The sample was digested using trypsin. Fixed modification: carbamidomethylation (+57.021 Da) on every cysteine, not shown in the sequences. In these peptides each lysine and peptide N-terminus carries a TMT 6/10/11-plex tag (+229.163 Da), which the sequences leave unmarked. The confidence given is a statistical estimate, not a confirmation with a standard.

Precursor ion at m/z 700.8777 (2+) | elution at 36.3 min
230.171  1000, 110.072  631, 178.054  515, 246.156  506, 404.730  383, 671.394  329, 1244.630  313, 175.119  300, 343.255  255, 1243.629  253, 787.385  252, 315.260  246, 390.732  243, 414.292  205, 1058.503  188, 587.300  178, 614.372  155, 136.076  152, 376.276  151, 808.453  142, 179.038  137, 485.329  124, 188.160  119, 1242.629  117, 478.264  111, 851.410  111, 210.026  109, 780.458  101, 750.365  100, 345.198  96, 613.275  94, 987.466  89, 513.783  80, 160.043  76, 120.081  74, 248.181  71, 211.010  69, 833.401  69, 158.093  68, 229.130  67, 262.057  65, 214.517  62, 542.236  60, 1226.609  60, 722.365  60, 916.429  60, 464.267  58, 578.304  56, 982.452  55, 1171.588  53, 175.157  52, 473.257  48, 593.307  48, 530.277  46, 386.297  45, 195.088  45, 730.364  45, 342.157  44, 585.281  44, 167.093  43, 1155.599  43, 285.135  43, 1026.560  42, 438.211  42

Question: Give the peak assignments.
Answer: 230.171 = intact tag; 110.072 = Imm-H; 246.156 = y2; 404.730 = b6^2; 671.394 = b5; 175.119 = y1; 343.255 = b1; 787.385 = y7; 315.260 = a1; 414.292 = b2; 1058.503 = y10; 614.372 = b4; 808.453 = b6; 485.329 = b3; 478.264 = b7^2; 780.458 = a6; 987.466 = y9; 513.783 = b8^2; 120.081 = Imm-F; 158.093 = y1-17; 229.130 = y2-17; 916.429 = y8; 578.304 = b9^2; 593.307 = y5; 386.297 = a2; 195.088 = int. GH; 730.364 = y6; 342.157 = int. GHF; 167.093 = int. GH-28; 1155.599 = b9; 285.135 = int. HF; 1026.560 = b8

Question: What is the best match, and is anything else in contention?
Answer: LAAEGHFAEAR
Est. probability: 99%

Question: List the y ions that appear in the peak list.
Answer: y1, y2, y5, y6, y7, y8, y9 and y10.